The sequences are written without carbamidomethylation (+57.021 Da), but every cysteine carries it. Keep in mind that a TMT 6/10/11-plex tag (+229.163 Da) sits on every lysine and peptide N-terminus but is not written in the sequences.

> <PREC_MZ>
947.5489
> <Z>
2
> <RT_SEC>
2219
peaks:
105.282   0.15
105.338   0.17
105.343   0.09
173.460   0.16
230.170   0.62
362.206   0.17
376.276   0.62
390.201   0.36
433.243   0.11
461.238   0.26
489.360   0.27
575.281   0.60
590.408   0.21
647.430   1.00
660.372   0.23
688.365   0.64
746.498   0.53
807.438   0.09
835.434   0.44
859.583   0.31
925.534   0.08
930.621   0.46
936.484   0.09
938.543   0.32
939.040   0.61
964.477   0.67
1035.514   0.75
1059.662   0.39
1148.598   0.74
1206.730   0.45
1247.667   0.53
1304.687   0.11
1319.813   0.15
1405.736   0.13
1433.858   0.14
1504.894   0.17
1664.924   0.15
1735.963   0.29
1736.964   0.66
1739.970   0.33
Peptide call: CANLFEALVGTLK 99%
Mods: only the fixed ones | Theoretical neutral mass: 1893.0800 Da | Precursor mass error: +1.7 ppm | Matched intensity: 85% | From protein: Costars family protein ABRACL (ABRACL, Q9P1F3) | Location: 39-51 | Protein's organism: Homo sapiens | Stretches of unproven order: none
Assigned peaks:
230.170  whole tag
362.206  a_1
376.276  y_1
390.201  b_1
433.243  a_2
461.238  b_2
489.360  y_2
575.281  b_3
590.408  y_3
647.430  y_4
660.372  a_4
688.365  b_4
746.498  y_5
807.438  a_5
835.434  b_5
859.583  y_6
930.621  y_7
936.484  a_6
938.543  prec-H2O^2
939.040  prec-NH3^2
964.477  b_6
1035.514  b_7
1059.662  y_8
1148.598  b_8
1206.730  y_9
1247.667  b_9
1304.687  b_10
1319.813  y_10
1405.736  b_11
1433.858  y_11
1504.894  y_12

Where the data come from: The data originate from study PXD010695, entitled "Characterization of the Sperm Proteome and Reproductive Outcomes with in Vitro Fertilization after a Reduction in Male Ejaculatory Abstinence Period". The biological material was derived from Homo sapiens. Sperm proteins digested with trypsin; label-free LC-MS/MS proteomics and analysis of lysine modifications (trimethyl, butyryl, propionyl, malonyl). Sample details: material: sperm from semen; clinical group: normal. The digest was prepared with trypsin. The mass spectrometer used was Orbitrap Fusion, with HCD as the fragmentation method.